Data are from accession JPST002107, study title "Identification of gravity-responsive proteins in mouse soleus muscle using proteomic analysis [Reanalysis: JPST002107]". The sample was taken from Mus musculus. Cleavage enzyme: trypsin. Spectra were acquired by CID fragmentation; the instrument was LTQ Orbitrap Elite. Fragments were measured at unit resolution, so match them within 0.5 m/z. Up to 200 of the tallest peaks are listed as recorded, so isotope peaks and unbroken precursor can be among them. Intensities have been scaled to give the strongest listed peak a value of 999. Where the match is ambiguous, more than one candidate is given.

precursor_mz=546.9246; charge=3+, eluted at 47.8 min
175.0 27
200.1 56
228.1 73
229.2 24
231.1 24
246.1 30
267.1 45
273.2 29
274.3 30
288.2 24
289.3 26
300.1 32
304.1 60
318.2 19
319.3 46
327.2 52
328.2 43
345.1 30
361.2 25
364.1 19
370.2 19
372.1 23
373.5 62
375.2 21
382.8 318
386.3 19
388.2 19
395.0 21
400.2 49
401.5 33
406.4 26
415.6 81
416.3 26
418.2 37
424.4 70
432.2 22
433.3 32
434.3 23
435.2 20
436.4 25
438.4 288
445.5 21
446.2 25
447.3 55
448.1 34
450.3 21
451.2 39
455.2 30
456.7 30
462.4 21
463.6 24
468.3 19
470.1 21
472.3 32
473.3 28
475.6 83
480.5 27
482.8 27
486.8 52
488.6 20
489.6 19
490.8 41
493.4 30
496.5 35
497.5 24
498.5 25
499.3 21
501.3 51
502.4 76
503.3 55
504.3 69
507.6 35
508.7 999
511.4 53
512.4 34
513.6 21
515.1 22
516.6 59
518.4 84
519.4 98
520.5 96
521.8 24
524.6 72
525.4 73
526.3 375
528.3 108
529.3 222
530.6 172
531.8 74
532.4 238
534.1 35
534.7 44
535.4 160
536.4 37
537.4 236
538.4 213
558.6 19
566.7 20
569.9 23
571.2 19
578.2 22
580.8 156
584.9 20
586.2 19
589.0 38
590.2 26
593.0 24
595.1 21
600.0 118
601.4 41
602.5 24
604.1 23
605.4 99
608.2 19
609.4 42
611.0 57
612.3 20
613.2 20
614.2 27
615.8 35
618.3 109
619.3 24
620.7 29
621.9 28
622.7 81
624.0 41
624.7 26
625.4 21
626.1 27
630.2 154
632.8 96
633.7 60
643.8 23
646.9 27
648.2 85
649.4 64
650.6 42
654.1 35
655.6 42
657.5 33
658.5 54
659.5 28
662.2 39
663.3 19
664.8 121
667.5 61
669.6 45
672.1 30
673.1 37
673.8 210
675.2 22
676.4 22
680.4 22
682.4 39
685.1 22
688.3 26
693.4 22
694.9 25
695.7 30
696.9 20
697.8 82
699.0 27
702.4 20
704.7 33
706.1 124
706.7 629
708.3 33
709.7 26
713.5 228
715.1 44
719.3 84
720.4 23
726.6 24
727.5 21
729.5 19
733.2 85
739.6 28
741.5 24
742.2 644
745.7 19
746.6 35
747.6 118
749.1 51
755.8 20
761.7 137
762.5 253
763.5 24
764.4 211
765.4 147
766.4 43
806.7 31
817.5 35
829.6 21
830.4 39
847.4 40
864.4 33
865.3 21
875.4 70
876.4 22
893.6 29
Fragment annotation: 742.2 y(12)^2 | 706.7 y(11)^2 | 382.8 y(6)^2 | 438.4 b(7)^2 or y(7)-18^2 | 764.4 y(6) | 530.6 b(9)^2 | 632.8 y(10)^2
Assignment: (+57.02)-VAM(+15.99)SHFEPSEYIR
Match probability: 75%
Also possible: none in contention